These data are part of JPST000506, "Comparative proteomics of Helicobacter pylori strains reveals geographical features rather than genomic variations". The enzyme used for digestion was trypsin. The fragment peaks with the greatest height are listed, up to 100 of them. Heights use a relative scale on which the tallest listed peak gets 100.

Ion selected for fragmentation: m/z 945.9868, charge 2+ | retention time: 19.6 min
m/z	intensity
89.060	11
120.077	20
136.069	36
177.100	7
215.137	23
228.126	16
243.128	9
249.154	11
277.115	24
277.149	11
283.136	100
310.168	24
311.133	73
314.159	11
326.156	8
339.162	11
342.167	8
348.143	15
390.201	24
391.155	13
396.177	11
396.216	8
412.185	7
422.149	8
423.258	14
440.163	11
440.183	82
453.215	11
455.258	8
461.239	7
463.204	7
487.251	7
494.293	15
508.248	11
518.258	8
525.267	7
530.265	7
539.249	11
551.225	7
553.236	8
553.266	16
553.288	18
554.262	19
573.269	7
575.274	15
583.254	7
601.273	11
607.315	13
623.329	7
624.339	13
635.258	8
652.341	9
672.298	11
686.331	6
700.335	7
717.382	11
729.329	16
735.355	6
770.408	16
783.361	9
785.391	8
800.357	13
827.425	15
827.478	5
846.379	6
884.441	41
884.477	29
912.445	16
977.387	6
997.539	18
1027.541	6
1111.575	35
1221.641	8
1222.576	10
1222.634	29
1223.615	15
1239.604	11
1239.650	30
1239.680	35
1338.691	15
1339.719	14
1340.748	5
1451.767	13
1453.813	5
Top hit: YFELVQNLGGFEALYK
Confidence: firm
Monoisotopic mass: 1889.9564 Da; Share of listed intensity explained: 39%; Bonds covered: 12 of 15; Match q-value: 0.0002; Order not shown by the fragments: Y1-F2, L14-K16
Peak annotations: 311.133 (b2), 390.201 (internal FEL), 412.185 (a3), 423.258 (y3), 440.183 (b3), 455.258 (internal LVQN), 461.239 (internal FEAL), 494.293 (y4), 525.267 (a4), 553.266 (b4), 623.329 (y5), 624.339 (a5), 652.341 (b5), 717.382 (y13-H2O++), 770.408 (y6), 827.425 (y7), 884.441 (y8), 997.539 (y9), 1111.575 (y10), 1221.641 (y11-H2O), 1222.634 (y11-NH3), 1239.650 (y11), 1338.691 (y12), 1451.767 (y13)